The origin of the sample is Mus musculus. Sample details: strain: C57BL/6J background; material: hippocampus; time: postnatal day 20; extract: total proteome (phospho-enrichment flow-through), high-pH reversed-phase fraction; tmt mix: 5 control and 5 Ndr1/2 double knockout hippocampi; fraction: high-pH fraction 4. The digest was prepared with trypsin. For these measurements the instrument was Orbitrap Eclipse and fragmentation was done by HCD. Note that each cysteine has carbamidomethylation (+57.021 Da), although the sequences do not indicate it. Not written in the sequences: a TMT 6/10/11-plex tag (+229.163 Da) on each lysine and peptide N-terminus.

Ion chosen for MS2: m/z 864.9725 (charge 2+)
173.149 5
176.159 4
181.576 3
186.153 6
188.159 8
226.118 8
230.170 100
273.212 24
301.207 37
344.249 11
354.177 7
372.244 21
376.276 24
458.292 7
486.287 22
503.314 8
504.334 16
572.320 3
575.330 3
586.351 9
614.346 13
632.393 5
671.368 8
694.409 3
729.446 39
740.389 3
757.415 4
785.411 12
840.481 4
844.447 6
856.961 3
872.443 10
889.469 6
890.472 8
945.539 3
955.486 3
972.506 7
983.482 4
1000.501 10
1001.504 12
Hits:
- AANQGNSQPQQK 99%
PTMs: only the fixed ones
Molecular formula: C66[13C]8H123N21[15N]2O24
Theoretical neutral mass: 1727.9320 Da
Share of listed intensity explained: 85%
Bond coverage: 11 of 11
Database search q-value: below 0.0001
Neutral mass: 1727.930 Da
Interpreted peaks:
m/z 226.118: int(QP)
m/z 230.170: tag ion
m/z 273.212: a1
m/z 301.207: b1
m/z 344.249: a2
m/z 354.177: int(QPQ)
m/z 372.244: b2
m/z 376.276: y1
m/z 458.292: a3
m/z 486.287: b3
m/z 504.334: y2
m/z 586.351: a4
m/z 614.346: b4
m/z 632.393: y3
m/z 671.368: b5
m/z 729.446: y4
m/z 757.415: a6
m/z 785.411: b6
m/z 840.481: y5-NH3
m/z 844.447: a7
m/z 872.443: b7
m/z 972.506: a8
m/z 983.482: b8-NH3
m/z 1000.501: b8
m/z 1001.504: b8 M+1